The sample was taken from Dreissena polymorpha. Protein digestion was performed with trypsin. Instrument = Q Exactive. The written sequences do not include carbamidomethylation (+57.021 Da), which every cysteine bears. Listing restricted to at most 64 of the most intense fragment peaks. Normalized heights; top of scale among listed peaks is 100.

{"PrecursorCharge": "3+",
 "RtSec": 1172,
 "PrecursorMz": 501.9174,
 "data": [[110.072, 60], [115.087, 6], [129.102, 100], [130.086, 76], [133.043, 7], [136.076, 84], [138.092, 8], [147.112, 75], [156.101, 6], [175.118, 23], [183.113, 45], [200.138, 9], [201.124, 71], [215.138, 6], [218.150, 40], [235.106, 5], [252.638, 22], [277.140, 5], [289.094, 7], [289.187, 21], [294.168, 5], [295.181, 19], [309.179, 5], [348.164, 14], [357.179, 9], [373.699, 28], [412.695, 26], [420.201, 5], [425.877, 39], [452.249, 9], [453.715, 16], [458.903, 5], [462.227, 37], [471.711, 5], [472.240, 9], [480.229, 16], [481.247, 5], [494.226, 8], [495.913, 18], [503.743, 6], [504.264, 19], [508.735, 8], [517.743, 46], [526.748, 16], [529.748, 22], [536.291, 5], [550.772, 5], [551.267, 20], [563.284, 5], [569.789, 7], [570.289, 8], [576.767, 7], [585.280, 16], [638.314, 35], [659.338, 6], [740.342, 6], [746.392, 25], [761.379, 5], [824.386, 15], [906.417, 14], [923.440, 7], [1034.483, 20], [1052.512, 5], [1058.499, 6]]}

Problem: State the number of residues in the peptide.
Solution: 12 residues in total.

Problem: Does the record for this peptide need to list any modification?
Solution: No modifications to list.

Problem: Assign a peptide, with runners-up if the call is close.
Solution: EVHRLECQYAAK - high

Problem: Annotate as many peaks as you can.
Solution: immonium H 110.072, y1-H2O 129.102, y1-NH3 130.086, immonium C(cam) 133.043, immonium Y 136.076, y1 147.112, y2-H2O 200.138, a2 201.124, y2 218.150, int. YA 235.106, b4-H2O^2+ 252.638, int. CQ 289.094, y3 289.187, int. HR 294.168, b5-H2O^2+ 309.179, b3-H2O 348.164, b6-H2O^2+ 373.699, y10^3+ 425.877, y4 452.249, b7-H2O^2+ 453.715, y11^3+ 458.903, parent-H2O^3+ 495.913, b4-H2O 504.264, b8-H2O^2+ 517.743, b8^2+ 526.748, int. HRLE 536.291, y5-NH3 563.284, y9^2+ 569.789, y9^2+ isotope 570.289, y10^2+ 638.314, y6 740.342, b6-H2O 746.392, b7-H2O 906.417, b8-H2O 1034.483